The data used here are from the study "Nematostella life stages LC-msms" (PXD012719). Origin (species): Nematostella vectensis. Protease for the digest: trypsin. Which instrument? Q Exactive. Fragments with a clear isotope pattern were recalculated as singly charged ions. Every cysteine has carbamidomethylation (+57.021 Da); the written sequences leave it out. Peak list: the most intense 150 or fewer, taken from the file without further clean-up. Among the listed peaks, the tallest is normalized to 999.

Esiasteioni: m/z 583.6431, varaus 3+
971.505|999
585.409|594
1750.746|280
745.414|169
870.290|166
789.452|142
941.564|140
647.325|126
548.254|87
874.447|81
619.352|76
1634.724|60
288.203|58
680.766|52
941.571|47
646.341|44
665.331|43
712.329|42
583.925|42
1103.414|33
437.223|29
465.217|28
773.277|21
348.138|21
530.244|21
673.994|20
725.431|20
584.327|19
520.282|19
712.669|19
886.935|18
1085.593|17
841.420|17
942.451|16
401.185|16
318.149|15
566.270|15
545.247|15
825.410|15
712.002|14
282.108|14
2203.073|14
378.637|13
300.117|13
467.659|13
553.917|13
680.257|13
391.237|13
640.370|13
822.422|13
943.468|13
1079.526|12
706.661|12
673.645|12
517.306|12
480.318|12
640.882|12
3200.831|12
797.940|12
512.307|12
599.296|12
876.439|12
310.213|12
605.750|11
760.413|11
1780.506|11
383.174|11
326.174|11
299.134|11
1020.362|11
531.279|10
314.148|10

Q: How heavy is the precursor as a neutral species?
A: M = (m/z − 1.00728) × 3 = 1747.907 Da.

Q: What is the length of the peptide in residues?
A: The peptide has 15 residues.

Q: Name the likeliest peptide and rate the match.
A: TVFSMVIPEVEEQLK (prob. 0.99)

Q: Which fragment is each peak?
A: [(971.505, "y8"), (745.414, "y6"), (647.325, "b6-H2O"), (548.254, "b5-H2O"), (874.447, "y7"), (646.341, "y5"), (665.331, "b6"), (465.217, "internal VFSM"), (318.149, "internal SMV"), (566.270, "b5"), (517.306, "y4"), (310.213, "internal VIP"), (760.413, "b7-H2O"), (326.174, "internal PEV")]